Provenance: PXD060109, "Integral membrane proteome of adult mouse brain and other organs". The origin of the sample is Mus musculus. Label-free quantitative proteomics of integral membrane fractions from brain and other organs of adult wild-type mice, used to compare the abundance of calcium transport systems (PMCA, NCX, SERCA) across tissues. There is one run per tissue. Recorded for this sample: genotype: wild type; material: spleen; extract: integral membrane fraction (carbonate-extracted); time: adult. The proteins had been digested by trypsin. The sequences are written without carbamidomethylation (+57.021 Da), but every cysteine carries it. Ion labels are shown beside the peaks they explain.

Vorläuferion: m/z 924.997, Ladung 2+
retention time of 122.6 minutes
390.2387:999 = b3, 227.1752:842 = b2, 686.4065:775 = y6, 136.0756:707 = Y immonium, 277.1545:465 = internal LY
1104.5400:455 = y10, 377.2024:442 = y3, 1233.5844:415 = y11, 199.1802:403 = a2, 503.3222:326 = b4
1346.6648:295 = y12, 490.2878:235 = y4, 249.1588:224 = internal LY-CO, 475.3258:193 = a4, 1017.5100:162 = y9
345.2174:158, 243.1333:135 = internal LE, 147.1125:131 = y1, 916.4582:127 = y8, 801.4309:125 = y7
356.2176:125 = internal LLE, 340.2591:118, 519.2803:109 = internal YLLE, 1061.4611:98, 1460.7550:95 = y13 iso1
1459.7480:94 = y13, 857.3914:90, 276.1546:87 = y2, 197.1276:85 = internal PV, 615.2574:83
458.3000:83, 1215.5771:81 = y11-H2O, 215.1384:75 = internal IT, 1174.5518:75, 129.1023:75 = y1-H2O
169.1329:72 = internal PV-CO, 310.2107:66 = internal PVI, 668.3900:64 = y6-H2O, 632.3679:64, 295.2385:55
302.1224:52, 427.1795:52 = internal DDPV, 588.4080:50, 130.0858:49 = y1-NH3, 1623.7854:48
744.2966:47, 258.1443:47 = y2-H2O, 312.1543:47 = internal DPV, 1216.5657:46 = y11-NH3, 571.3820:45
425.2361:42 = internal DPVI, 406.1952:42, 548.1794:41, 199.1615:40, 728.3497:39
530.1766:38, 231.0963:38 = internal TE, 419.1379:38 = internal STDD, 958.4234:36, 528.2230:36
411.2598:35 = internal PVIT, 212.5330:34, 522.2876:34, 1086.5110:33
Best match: LLYLLESTDDPVITEK
Match confidence: 99%
Runners-up: none
Modifications: none | Chemical formula: C84H137N17O29 | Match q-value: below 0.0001 | Protein match: Armadillo repeat-containing protein 10 (Armc10, Q9D0L7) | Residues: 64-79 | Organism: Mus musculus | Neutral mass: 1847.979 Da